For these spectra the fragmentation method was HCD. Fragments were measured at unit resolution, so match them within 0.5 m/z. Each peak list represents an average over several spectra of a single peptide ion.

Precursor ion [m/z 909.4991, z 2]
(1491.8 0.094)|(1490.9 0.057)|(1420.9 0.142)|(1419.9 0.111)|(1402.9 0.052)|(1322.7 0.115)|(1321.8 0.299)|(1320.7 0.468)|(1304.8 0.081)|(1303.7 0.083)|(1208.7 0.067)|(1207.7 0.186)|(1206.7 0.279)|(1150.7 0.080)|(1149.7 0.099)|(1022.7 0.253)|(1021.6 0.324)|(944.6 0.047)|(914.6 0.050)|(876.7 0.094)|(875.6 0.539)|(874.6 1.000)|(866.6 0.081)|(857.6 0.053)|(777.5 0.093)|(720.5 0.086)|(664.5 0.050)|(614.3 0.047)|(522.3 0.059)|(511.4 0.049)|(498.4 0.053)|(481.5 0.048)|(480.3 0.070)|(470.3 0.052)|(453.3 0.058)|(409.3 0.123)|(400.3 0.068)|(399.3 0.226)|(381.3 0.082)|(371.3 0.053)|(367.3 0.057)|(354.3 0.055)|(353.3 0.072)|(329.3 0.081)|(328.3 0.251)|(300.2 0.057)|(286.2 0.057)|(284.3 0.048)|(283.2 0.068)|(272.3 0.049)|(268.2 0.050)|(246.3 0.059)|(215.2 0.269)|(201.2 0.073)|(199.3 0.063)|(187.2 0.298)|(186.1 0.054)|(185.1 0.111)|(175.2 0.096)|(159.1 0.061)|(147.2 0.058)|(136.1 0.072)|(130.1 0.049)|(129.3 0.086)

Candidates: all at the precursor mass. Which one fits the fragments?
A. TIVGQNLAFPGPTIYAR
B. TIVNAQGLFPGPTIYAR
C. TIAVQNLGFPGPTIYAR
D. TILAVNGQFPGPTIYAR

Answer: D (TILAVNGQFPGPTIYAR).

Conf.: 0.99
Peak identities:
imm(Y)	136.1
y1	175.2
a2	187.2
b2	215.2
y2	246.3
a3	300.2
b3	328.3
a4	371.3
b4-H2O	381.3
b4	399.3
b4 iso1	400.3
y3	409.3
a5	470.3
b5-H2O	480.3
b5	498.4
y9++	511.4
y4	522.3
y6	720.5
y7	777.5
y8-NH3	857.6
y8	874.6
y8 iso1	875.6
b9	944.6
y9	1021.6
y9 iso1	1022.7
y10	1149.7
y10 iso1	1150.7
y11	1206.7
y11 iso1	1207.7
y12-NH3	1303.7
y12-NH3 iso1	1304.8
y12	1320.7
y12 iso1	1321.8
y13-NH3	1402.9
y13	1419.9
y14	1490.9